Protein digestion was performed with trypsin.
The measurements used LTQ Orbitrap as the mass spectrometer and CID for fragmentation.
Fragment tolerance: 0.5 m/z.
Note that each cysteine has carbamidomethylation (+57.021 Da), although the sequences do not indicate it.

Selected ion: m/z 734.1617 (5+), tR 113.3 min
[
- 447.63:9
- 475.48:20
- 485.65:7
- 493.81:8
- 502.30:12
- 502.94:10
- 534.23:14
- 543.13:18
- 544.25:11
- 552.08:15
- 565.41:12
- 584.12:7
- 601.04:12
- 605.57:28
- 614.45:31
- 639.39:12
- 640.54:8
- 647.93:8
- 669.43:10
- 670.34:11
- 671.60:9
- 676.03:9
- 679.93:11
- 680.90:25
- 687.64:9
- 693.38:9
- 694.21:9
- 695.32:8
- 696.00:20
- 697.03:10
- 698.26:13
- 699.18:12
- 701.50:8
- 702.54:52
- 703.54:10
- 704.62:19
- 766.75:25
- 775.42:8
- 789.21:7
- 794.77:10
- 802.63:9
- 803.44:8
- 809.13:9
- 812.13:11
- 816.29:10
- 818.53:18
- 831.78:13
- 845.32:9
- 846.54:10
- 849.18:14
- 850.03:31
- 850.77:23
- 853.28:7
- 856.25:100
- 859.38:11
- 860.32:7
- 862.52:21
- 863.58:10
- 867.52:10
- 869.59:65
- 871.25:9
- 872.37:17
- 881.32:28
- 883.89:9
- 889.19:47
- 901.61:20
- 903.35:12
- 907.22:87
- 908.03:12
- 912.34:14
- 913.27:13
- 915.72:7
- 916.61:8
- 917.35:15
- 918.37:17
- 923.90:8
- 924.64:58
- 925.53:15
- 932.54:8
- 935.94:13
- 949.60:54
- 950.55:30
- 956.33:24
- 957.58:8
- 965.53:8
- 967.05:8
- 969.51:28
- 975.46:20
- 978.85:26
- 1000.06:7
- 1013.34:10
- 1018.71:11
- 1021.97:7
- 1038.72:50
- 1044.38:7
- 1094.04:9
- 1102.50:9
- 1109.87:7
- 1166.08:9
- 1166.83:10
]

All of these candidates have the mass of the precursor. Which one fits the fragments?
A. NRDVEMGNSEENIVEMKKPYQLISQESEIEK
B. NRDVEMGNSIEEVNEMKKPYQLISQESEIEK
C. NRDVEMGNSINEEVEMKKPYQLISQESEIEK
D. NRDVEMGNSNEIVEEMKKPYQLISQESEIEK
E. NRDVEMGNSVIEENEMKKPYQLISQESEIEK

Result: E, NRDVEMGNSVIEENEMKKPYQLISQESEIEK.

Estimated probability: 0.98
Assignments: 856.25 y21 3+, 907.22 b23 3+, 924.64 b16 2+, 949.60 y8, 889.19 y22 3+, 850.03 b15-H2O 2+ or y21-H2O 3+, 614.45 b5, 950.55 y8 13C, 605.57 y5, 862.52 y7, 552.08 b10 2+, 863.58 y7 13C, 1102.50 b10, 916.61 b8, 775.42 y19 3+, 915.72 b16-H2O 2+